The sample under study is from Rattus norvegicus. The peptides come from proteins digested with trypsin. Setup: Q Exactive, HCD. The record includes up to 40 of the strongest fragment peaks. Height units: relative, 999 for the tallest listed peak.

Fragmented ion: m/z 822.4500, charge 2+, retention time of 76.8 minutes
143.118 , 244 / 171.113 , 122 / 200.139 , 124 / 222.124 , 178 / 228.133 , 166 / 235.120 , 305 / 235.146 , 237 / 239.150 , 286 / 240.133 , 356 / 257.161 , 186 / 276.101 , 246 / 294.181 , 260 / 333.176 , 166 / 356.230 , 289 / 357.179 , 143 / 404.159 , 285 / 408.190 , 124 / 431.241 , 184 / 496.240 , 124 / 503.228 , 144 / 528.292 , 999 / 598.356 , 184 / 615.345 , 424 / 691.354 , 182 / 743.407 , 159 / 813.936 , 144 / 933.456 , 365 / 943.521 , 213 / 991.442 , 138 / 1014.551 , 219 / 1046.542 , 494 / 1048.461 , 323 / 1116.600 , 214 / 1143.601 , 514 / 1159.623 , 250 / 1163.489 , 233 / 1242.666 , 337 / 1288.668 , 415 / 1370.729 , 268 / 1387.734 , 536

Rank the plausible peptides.
KQVEILNQYPHFK
Chance of being right: 99%

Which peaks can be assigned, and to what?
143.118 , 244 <?> / 171.113 , 122 <?> / 200.139 , 124 <internal QV-CO> / 222.124 , 178 <?> / 228.133 , 166 <internal QV> / 235.120 , 305 <internal PH> / 235.146 , 237 <?> / 239.150 , 286 <b2-H2O> / 240.133 , 356 <b2-NH3> / 257.161 , 186 <b2> / 276.101 , 246 <?> / 294.181 , 260 <y2> / 333.176 , 166 <?> / 356.230 , 289 <b3> / 357.179 , 143 <internal QVE> / 404.159 , 285 <?> / 408.190 , 124 <?> / 431.241 , 184 <y3> / 496.240 , 124 <?> / 503.228 , 144 <?> / 528.292 , 999 <y4> / 598.356 , 184 <b5> / 615.345 , 424 <?> / 691.354 , 182 <y5> / 743.407 , 159 <?> / 813.936 , 144 <precursor-NH3^2+> / 933.456 , 365 <y7> / 943.521 , 213 <?> / 991.442 , 138 <?> / 1014.551 , 219 <?> / 1046.542 , 494 <y8> / 1048.461 , 323 <?> / 1116.600 , 214 <b9> / 1143.601 , 514 <?> / 1159.623 , 250 <y9> / 1163.489 , 233 <?> / 1242.666 , 337 <?> / 1288.668 , 415 <y10> / 1370.729 , 268 <?> / 1387.734 , 536 <y11>
Likely co-fragmented peptide: M(+15.99)QQVEASLQPETLR/2 at m/z 823.42, with b2 276.101, b3 404.159, b4 503.228, y5 615.345, y6 743.407, y8 943.521, y9 1014.551, y10 1143.601, y11 1242.666, y12 1370.729